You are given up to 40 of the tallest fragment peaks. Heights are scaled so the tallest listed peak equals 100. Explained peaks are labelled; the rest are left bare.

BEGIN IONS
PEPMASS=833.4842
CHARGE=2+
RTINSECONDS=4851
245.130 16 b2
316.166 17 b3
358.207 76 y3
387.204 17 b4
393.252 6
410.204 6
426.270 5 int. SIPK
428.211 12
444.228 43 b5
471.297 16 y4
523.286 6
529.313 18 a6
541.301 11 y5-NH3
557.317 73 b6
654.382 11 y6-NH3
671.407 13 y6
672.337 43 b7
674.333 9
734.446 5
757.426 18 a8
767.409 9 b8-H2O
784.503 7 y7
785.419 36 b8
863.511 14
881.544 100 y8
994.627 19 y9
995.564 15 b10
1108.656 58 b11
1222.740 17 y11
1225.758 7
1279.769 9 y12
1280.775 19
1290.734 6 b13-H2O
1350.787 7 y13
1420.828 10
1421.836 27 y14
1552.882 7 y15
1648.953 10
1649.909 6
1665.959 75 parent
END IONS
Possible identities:
1. IMAAGLDIPLLSIPKN [0.99]
Formula: C76H132N18O21S
Bonds covered: 13 of 15
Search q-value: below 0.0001
Measured neutral mass: 1664.954 Da
Order not shown by the fragments: P14-N16

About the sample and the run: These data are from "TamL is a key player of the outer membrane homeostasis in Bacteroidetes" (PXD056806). Sample organism: Flavobacterium johnsoniae. The proteins were cleaved with trypsin. The mass spectrometer was timsTOF Pro.